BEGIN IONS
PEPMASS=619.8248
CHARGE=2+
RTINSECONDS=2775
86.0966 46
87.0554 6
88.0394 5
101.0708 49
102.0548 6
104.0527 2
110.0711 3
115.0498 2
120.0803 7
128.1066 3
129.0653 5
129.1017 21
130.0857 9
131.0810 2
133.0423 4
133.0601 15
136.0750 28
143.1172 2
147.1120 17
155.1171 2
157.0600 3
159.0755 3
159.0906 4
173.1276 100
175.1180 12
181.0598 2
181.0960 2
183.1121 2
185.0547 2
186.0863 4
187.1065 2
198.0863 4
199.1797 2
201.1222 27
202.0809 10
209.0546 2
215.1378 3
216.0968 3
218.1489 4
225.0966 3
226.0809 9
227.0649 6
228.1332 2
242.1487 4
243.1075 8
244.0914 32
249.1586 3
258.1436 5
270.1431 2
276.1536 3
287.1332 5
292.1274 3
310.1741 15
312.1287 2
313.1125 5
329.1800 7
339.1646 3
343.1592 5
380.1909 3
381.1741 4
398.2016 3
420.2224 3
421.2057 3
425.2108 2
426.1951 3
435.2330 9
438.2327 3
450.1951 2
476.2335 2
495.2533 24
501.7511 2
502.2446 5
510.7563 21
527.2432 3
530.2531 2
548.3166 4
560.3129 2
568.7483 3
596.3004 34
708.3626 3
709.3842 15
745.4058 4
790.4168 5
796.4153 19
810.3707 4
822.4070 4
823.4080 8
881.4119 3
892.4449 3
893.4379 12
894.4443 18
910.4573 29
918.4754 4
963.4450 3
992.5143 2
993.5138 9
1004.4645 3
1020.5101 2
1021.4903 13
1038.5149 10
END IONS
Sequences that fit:
1) SLQNSLTGQYK, probability 0.99
PTMs: none
Molecular formula: C53H87N15O19
Monoisotopic mass: 1237.6303 Da
Precursor error: +3.9 ppm
Matched intensity: 67%
Bonds covered: 9 of 10
Precursor neutral mass: 1237.635 Da
Residues the ladder does not order: S1-L2
Explained peaks: 86.10 immonium L/I | 87.06 immonium N | 101.07 immonium Q | 129.10 y1-H2O | 130.09 y1-NH3 | 131.08 int. TG-CO | 136.08 immonium Y | 147.11 y1 | 159.08 int. TG | 173.13 a2 | 183.11 b2-H2O | 186.09 int. GQ | 201.12 b2 | 202.08 int. NS | 215.14 int. LT | 242.15 int. LQ | 243.11 int. QN | 287.13 int. TGQ | 292.13 int. QY | 310.17 y2 | 329.18 b3 | 420.22 y3-H2O | 421.21 y3-NH3 | 425.21 b4-H2O | 426.20 b4-NH3 | 438.23 y3 | 450.20 int. TGQY | 495.25 y4 | 510.76 y9-H2O^2 | 530.25 b5 | 596.30 y5 | 709.38 y6 | 796.42 y7 | 892.44 y8-H2O | 893.44 y8-NH3 | 910.46 y8 | 1020.51 y9-H2O | 1021.49 y9-NH3 | 1038.51 y9
Further peaks fit a co-eluting peptide: DQVANSAFVER, charge 2, m/z 618.30; its peaks: 175.12 y1 | 244.09 b2 | 343.16 b3 | 708.36 y6 | 822.41 y7 | 992.51 y9

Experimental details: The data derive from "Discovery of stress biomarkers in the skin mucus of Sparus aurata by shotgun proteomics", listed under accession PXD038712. Sample source (organism): Sparus aurata. Recorded for this sample: material: skin mucus; treatment: hypoxia. Peptides were produced with trypsin as the protease. Acquired on Q Exactive.